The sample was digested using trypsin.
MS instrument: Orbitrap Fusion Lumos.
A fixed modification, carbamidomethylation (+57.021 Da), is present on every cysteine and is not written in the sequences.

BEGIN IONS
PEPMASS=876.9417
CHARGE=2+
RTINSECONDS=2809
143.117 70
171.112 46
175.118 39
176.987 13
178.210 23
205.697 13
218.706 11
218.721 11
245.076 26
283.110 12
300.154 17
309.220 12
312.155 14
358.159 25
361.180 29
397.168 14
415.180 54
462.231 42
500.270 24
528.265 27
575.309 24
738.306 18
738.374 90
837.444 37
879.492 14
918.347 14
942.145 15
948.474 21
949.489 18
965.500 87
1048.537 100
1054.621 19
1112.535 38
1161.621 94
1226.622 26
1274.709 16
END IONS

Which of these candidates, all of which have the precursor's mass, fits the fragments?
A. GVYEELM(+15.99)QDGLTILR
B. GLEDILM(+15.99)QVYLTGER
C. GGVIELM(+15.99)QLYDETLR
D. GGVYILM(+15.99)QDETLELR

Pick B, GLEDILM(+15.99)QVYLTGER. The b and y ions that match come to 1 for A, 12 for B, 1 for C and 1 for D.

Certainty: confident, 99%
What each peak is:
y9-CH4SO: 1048.537
y10-CH4SO: 1161.621
y6: 738.374
y8: 965.500
a2: 143.117
b4: 415.180
b2: 171.112
y4: 462.231
y1: 175.118
y9: 1112.535
y7: 837.444
y3: 361.180
b5: 528.265
internal ED: 245.076
internal LED: 358.159
y5: 575.309
a5: 500.270
y8-NH3: 948.474
b3: 300.154
y11-CH4SO: 1274.709
b4-H2O: 397.168